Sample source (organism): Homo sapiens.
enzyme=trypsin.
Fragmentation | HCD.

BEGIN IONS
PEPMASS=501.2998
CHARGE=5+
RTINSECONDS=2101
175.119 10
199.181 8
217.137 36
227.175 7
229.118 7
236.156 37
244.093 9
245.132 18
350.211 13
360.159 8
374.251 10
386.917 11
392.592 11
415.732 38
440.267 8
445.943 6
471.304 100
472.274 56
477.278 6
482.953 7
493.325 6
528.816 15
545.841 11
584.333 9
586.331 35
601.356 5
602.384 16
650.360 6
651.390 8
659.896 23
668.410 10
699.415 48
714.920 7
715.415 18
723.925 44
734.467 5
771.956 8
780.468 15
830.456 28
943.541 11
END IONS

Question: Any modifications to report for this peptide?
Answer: None.

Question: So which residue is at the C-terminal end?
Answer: Residue: arginine (R).

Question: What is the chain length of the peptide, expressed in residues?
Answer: 21 residues in total.

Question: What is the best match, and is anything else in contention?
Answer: KKVHQLKDLLDQILMLDPAKR
Conf.: 0.99

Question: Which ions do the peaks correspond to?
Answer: 175.119 = y1, 199.181 = internal LL-CO, 217.137 = internal LM-CO, 227.175 = internal LL, 229.118 = internal DL, 236.156 = y4++, 244.093 = internal DQ, 245.132 = internal LM, 350.211 = y6++, 360.159 = internal MLD, 374.251 = y3, 415.732 = y7++, 440.267 = b11+++, 471.304 = y4, 472.274 = y8++, 482.953 = b12+++, 493.325 = b4, 528.816 = y9++, 545.841 = b9++, 584.333 = y10-NH3++, 586.331 = y5, 602.384 = b10++, 650.360 = y11++, 659.896 = b11++, 699.415 = y6, 714.920 = b12-H2O++, 715.415 = b12-NH3++, 723.925 = b12++, 734.467 = b6, 771.956 = b13-NH3++, 780.468 = b13++, 830.456 = y7, 943.541 = y8

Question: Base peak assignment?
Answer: The peak at m/z 471.304 comes from y4, that is, the last 4 residues (PAKR), charge 1+.

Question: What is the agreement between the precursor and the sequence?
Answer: Using the theoretical m/z of 501.2976, one obtains an error of +4.4 ppm.

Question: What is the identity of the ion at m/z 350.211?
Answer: m/z 350.211 represents y6++, namely the last 6 residues (LDPAKR), charge 2+.

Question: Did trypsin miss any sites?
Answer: 4 skipped, after K1, K2, K7 and K20.